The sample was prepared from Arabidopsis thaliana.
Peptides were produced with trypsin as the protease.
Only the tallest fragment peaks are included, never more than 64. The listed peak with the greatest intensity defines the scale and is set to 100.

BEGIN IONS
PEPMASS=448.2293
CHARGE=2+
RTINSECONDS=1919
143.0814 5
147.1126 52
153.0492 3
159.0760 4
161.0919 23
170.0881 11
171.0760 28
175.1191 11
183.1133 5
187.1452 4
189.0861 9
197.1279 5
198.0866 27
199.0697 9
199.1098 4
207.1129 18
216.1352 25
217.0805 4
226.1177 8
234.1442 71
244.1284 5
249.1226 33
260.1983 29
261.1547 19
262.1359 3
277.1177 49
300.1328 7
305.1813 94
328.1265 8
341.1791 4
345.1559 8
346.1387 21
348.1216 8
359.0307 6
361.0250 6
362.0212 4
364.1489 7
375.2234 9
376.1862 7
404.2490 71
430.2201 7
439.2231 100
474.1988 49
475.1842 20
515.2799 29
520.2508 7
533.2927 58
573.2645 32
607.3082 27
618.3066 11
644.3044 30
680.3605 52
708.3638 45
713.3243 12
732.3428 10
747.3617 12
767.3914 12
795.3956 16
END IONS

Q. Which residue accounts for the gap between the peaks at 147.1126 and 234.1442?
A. Gap 87.0316: serine (S), residue mass 87.0320.

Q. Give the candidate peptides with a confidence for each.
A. QSFEVASK
Match probability: 99%

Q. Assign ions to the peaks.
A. y1 = 147.11, int(AS) = 159.08, b2-H2O = 198.09, b2-NH3 = 199.07, y2-H2O = 216.14, y2 = 234.14, int(FE-CO) = 249.12, int(FE) = 277.12, y3 = 305.18, b3-H2O = 345.16, b3-NH3 = 346.14, int(SFE) = 364.15, int(FEV) = 376.19, y4 = 404.25, precursor-H2O++ = 439.22, b4-H2O = 474.20, b4-NH3 = 475.18, y5-H2O = 515.28, y5 = 533.29, b5-H2O = 573.26, b6-H2O = 644.30, y6 = 680.36, y7 = 767.39

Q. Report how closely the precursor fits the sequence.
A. m/z calculated: 448.2296. Resulting error: -0.7 ppm.

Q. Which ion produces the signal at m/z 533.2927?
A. The ion y5 accounts for m/z 533.2927: the last 5 residues (EVASK), charge 1+.